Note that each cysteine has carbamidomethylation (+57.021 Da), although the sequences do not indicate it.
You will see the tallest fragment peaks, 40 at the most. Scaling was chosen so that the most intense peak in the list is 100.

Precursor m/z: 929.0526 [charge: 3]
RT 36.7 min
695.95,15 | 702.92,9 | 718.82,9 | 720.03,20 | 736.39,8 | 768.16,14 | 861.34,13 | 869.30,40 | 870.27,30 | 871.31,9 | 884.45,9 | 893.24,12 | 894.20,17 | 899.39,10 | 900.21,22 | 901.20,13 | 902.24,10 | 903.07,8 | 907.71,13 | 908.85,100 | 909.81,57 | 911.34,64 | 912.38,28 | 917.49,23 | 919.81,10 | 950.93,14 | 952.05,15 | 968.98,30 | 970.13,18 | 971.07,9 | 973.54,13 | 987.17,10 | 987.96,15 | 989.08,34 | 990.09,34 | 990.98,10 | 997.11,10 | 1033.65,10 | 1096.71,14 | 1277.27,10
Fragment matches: y15^2 (768.16), y18^2 +PGQ (908.85), y19^2 +E (973.54), b15^2 (736.39), b20^2 (952.05), b21^2 +Y (1033.65)
Plausible peptides:
#1 SETGGYGSTEPGQYGSETGGYGSTEGNR - 60%
#2 none of these - 40%
Precursor neutral mass: 2784.136 Da

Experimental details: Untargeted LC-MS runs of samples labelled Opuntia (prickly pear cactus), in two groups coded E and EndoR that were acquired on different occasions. The digest was prepared with trypsin. The technique used to fragment the peptides was CID. Fragments were measured at unit resolution, so match them within 0.5 m/z.